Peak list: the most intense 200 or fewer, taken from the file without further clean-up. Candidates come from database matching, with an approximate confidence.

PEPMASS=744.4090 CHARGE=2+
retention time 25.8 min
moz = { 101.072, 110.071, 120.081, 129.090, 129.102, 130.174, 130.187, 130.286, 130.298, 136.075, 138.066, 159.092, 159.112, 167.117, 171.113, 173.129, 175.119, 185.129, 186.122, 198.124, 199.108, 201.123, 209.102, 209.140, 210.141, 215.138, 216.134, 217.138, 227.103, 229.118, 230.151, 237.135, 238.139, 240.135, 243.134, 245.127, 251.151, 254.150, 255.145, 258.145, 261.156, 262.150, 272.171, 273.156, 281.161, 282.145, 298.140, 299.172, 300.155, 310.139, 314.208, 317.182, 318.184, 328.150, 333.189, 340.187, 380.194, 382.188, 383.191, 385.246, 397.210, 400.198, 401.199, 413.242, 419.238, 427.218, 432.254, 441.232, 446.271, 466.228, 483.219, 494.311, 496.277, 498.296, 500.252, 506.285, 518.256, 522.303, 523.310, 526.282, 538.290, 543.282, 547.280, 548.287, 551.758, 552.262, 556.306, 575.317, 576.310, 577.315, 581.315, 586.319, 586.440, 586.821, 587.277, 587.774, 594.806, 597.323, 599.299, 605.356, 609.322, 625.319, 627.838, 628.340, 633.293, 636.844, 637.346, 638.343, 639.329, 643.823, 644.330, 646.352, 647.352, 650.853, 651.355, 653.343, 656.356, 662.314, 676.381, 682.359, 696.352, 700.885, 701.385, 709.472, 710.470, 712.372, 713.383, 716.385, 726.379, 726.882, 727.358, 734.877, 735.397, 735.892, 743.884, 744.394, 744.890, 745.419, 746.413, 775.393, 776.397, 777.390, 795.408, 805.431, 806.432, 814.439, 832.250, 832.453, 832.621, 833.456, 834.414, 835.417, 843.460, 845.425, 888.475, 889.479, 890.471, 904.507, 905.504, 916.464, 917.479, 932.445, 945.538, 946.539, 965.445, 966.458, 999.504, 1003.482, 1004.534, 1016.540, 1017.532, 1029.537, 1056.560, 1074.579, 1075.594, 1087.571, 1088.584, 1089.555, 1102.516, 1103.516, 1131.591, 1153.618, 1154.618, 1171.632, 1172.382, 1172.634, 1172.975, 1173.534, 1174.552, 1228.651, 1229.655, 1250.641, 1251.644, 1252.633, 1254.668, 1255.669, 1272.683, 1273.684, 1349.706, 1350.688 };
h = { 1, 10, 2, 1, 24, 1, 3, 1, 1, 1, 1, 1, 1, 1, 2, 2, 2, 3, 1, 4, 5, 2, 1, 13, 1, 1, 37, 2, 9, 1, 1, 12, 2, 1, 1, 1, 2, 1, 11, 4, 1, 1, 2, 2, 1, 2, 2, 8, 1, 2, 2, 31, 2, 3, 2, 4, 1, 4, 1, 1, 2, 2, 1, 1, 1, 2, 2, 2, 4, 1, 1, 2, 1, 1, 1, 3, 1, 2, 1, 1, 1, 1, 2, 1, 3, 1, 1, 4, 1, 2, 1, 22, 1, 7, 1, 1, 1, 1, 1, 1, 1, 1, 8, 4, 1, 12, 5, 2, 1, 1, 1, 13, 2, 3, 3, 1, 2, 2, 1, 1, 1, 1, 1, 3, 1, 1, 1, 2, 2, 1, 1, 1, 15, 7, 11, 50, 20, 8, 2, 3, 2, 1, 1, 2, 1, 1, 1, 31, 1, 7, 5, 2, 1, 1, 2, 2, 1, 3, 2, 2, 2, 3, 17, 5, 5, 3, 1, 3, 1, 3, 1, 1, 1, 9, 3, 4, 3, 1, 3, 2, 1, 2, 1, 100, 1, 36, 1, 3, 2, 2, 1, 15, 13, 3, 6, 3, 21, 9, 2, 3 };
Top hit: SKTPEISVAELASR
Probability: 99%
PTMs: none
Elemental formula: C63H110N18O23
Theoretical neutral mass: 1486.7991 Da
Mass error: +2.9 ppm
Cleavages seen: 12 of 13
Protein: Phosphoesterase RecJ domain protein (Amuc_0750, B2UQ51)
Location: 282-295
Observed mass: 1486.803 Da
Interpreted peaks: 1171.632 = y11; 216.134 = b2; 1172.634 = y11 13C; 317.182 = b3; 832.453 = y8; 586.319 = y11++; 1272.683 = y12; 945.538 = y9; 735.397 = parent-H2O++; 646.352 = y6; 636.844 = y12++; 1273.684 = y12 13C; 227.103 = PE internal; 1074.579 = y10; 627.838 = y12-H2O++; 299.172 = b3-H2O; 586.821 = y11++ 13C; 833.456 = y8 13C; 1254.668 = y12-H2O; 199.108 = b2-NH3; 946.539 = y9 13C; 637.346 = y12++ 13C; 340.187 = PEI internal; 446.271 = y4; 575.317 = y5; 258.145 = SVA internal; 198.124 = b2-H2O; 628.340 = y12-H2O++ 13C; 1255.669 = y12-H2O 13C; 328.150 = TPE internal; 185.129 = LA internal; 441.232 = TPEI internal; 201.123 = IS internal; 318.184 = b3 13C; 656.356 = b6; 217.138 = b2 13C; 171.113 = VA internal; 397.210 = b4-NH3; 175.119 = y1; 310.139 = TPE-H2O internal; 577.315 = y11-H2O++; 427.218 = PEIS internal; 1153.618 = y11-H2O; 647.352 = y6 13C; 333.189 = y3; 173.129 = IS-CO internal; 597.323 = PEISVA internal; 1154.618 = y11-H2O 13C; 413.242 = VAEL internal; 240.135 = SVA-H2O internal; 543.282 = b5; 814.439 = y8-H2O; 701.385 = y13++ 13C; 1056.560 = y10-H2O; 262.150 = y2; 215.138 = EI-CO internal; 700.885 = y13++; 300.155 = b3-NH3; 243.134 = EI internal; 245.127 = y2-NH3; 639.329 = b6-NH3; 230.151 = KT internal
Further peaks fit a co-eluting peptide: HVYAQIIDDTVGR, 2+, precursor 743.88. Ions: 237.135 = b2; 400.198 = b3; 432.254 = y4; 547.280 = y5; 662.314 = y6; 775.393 = y7; 888.475 = y8; 1016.540 = y9; 1087.571 = y10; 1250.641 = y11; 1349.706 = y12

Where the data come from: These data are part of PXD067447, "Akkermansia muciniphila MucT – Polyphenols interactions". organism=Akkermansia muciniphila ATCC BAA-835. Sample conditions: strain: MucT (ATCC BAA-835); material: cells; medium: basal medium; treatment: vehicle control; time: 21 h. The protease used was trypsin. Instrument = Orbitrap Exploris 480; fragmentation = HCD.